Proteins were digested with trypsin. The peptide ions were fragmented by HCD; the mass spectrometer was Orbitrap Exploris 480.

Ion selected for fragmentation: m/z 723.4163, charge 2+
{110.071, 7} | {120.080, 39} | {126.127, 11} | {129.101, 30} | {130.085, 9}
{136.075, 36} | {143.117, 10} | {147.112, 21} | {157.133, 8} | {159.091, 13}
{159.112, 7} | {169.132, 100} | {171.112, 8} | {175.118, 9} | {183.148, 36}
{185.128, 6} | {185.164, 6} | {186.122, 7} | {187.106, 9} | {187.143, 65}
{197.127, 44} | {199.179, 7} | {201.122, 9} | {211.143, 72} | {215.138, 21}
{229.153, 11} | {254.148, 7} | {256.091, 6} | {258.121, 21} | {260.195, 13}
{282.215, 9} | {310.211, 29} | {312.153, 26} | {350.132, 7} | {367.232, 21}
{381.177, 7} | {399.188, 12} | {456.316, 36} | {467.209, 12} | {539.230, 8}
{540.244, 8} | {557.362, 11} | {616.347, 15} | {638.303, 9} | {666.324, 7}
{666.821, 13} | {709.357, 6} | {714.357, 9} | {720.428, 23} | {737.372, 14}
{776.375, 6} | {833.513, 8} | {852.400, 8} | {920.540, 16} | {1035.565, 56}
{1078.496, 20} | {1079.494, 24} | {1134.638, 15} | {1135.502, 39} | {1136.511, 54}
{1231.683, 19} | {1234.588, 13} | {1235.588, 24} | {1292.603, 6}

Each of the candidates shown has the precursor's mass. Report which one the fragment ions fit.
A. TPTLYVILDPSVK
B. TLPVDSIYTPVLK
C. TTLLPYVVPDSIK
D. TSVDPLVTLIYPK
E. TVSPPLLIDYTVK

B: TLPVDSIYTPVLK.

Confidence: 0.99
Fragment matches: {"y1": 147.112, "y2": 260.195, "y4": 456.316, "y5": 557.362, "y6": 720.428, "y7": 833.513, "y8": 920.540, "y9": 1035.565, "y10": 1134.638, "y11": 1231.683, "y11^2": 616.347, "b2": 215.138, "y1-H2O": 129.101, "y1-NH3": 130.085, "b2-H2O": 197.127, "a2": 187.143, "LPV internal": 310.211, "PVD internal": 312.153, "PVDS internal": 399.188, "imm Y": 136.075}